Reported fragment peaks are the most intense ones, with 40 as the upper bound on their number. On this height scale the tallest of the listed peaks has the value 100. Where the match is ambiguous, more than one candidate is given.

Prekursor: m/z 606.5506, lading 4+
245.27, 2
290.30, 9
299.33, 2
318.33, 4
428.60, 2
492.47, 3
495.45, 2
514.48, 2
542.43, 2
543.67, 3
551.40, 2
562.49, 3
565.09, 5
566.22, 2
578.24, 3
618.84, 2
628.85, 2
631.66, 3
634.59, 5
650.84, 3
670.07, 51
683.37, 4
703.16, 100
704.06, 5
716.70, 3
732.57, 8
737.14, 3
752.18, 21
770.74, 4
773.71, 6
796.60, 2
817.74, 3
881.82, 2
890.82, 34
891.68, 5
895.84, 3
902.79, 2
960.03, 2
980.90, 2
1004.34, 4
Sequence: (cam)-IFVGGIPHNC(cam)GETELREYFK
Probability: 60%
Assigned peaks: 703.16 is y(18)+++, 670.07 is b(12)++, 890.82 is y(14)++, 752.18 is y(19)+++, 290.30 is a(2), 318.33 is b(2)

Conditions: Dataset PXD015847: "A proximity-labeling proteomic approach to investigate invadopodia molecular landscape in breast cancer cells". The specimen is from Homo sapiens. Conditions of this sample: strain: MDA-MB-231; material: cells; extract: avidin pulldown of biotinylated proteins. Digestion of the proteins employed trypsin. Run on LTQ Orbitrap Velos. The fragment scans are low resolution (about ±0.5 m/z).